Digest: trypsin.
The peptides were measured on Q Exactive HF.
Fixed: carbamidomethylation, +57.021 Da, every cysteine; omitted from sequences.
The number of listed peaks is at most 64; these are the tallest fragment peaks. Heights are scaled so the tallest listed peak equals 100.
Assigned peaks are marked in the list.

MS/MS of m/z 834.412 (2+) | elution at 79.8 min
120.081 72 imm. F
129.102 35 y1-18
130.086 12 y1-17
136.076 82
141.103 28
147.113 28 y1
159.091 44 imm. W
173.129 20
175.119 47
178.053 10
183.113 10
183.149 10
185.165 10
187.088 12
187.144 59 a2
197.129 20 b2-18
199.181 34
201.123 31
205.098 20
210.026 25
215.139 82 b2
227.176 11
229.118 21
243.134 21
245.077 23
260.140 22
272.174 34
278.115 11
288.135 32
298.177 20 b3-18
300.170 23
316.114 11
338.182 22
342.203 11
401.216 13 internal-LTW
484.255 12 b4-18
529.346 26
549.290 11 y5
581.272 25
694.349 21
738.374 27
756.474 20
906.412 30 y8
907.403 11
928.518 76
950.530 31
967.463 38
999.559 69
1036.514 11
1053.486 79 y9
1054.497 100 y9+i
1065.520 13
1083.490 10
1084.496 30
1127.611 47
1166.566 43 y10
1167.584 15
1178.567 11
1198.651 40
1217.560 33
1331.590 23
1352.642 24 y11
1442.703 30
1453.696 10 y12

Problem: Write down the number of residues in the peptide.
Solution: Residue count: 14.

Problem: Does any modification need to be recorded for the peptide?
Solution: Nope.

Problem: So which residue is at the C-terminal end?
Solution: K = lysine.

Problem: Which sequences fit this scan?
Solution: TLTWLFNDQSDVTK
Posterior probability: 0.90
Looks chimeric with: LLDEAQAGDNIGALLR, charge 2, m/z 834.95; its peaks: y1 175.119, b2 227.176, b3 342.203, y5 529.346, y7 756.474, y9 928.518, y10 999.559, y11 1127.611, y12 1198.651